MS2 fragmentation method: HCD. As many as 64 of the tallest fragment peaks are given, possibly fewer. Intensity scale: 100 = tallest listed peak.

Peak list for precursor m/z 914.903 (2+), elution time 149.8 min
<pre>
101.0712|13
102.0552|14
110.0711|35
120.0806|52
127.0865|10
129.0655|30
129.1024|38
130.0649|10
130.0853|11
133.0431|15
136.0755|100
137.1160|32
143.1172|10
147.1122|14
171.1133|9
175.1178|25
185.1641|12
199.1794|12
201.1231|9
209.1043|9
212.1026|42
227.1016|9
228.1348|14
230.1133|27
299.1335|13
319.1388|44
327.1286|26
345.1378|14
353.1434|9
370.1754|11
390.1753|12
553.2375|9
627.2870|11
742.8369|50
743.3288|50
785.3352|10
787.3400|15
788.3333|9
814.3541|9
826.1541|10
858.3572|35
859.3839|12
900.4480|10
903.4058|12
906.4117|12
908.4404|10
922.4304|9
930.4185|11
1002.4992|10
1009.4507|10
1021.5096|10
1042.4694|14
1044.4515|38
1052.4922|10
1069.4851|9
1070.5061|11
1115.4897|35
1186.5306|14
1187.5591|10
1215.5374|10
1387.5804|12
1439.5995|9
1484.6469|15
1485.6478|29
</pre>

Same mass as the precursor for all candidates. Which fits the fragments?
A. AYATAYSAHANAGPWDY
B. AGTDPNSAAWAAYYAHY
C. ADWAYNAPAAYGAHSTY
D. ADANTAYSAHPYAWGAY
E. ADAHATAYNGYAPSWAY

Answer: B
Matched b and y ions stand at 0 for A, 16 for B, 0 for C, 0 for D and 0 for E.

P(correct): 99%
What each peak is:
- 319.1388: y2
- 390.1753: y3
- 553.2375: y4
- 787.3400: y6
- 1044.4515: y8
- 1115.4897: y9
- 1186.5306: y10
- 1387.5804: y12
- 1484.6469: y13
- 742.8369: y13^2+
- 129.0655: b2
- 230.1133: b3
- 345.1378: b4
- 785.3352: b9
- 1042.4694: b11
- 1439.5995: b14
- 212.1026: b3-H2O
- 327.1286: b4-H2O
- 101.0712: a2
- 209.1043: internal-AH
- 299.1335: internal-PNS
- 627.2870: internal-PNSAAW
- 110.0711: immonium H
- 136.0755: immonium Y